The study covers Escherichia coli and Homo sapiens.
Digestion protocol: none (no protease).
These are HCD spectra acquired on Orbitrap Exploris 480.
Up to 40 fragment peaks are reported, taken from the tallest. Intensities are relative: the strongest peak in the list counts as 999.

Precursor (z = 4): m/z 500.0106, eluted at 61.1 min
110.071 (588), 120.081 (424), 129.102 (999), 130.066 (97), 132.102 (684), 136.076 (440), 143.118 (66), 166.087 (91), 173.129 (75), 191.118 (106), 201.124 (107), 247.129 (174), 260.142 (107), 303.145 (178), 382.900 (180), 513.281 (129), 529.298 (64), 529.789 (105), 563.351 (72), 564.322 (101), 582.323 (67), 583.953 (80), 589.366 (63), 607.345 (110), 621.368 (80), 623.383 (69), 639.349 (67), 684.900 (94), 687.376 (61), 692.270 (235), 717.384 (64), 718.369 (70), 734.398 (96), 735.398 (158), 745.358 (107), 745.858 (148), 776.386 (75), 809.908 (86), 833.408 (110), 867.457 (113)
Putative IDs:
#1 MKCDVDIRKDLYANTVL | 90%
Theoretical neutral mass: 1996.0122 Da
Explained intensity: 24%
Bonds covered: 5 of 16
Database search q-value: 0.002
Measured neutral mass: 1996.013 Da
Peaks accounted for:
110.071 588 ?
120.081 424 ?
129.102 999 ?
130.066 97 ?
132.102 684 y(1)
136.076 440 immonium Y
143.118 66 ?
166.087 91 ?
173.129 75 ?
191.118 106 ?
201.124 107 ?
247.129 174 ?
260.142 107 b(2)
303.145 178 ?
382.900 180 ?
513.281 129 ?
529.298 64 ?
529.789 105 ?
563.351 72 ?
564.322 101 ?
582.323 67 ?
583.953 80 ?
589.366 63 ?
607.345 110 ?
621.368 80 ?
623.383 69 ?
639.349 67 ?
684.900 94 ?
687.376 61 ?
692.270 235 b(6)
717.384 64 ?
718.369 70 ?
734.398 96 ?
735.398 158 ?
745.358 107 ?
745.858 148 ?
776.386 75 b(13)^2
809.908 86 ?
833.408 110 b(14)^2
867.457 113 ?